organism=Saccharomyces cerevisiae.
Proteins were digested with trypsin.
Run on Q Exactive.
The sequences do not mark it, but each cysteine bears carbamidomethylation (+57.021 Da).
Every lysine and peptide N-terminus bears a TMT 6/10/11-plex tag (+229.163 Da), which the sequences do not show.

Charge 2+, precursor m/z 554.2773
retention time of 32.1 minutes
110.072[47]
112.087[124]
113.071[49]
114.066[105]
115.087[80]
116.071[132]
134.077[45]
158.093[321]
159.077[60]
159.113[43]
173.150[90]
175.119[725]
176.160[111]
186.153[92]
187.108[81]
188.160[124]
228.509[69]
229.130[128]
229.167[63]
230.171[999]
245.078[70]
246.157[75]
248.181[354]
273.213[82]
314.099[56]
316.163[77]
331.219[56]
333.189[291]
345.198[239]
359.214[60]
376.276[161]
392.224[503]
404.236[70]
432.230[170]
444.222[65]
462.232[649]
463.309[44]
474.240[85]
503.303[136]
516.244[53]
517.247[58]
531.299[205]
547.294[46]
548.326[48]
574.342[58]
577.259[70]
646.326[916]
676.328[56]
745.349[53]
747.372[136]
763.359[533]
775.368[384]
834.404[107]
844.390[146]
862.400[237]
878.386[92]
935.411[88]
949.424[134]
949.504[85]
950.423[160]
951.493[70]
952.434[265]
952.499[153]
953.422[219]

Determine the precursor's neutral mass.
1106.540 Da. Working: subtract the proton mass 1.00728 from the m/z, then multiply by 2.

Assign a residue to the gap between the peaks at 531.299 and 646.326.
A residue mass of 115.027, that of aspartate (D), matches the observed gap of 115.027.

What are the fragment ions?
imm. R-NH3 112.087
y1-NH3 158.093
internal SA 159.077
internal SV-CO 159.113
y1 175.119
internal SV 187.108
y2-NH3 229.130
whole tag 230.171
internal DE 245.078
y2 246.157
y3-NH3 316.163
y3 333.189
b1 345.198
a2 404.236
b2 432.230
y4-H2O 444.222
y4 462.232
a3 503.303
b3 531.299
y5 577.259
b4 646.326
y6 676.328
y7-H2O 745.349
a5 747.372
y7 763.359
b5 775.368
a6 834.404
b6-H2O 844.390
b6 862.400

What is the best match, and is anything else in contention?
1. DSVDESAR - very strong

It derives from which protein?
Nucleoporin NUP192 (NUP192, P47054), residues 970 to 977.

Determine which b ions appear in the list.
b1, b2, b3, b4, b5 and b6.

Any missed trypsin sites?
None.

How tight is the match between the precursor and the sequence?
Since the calculated m/z is 554.2776, the error works out to -0.6 ppm.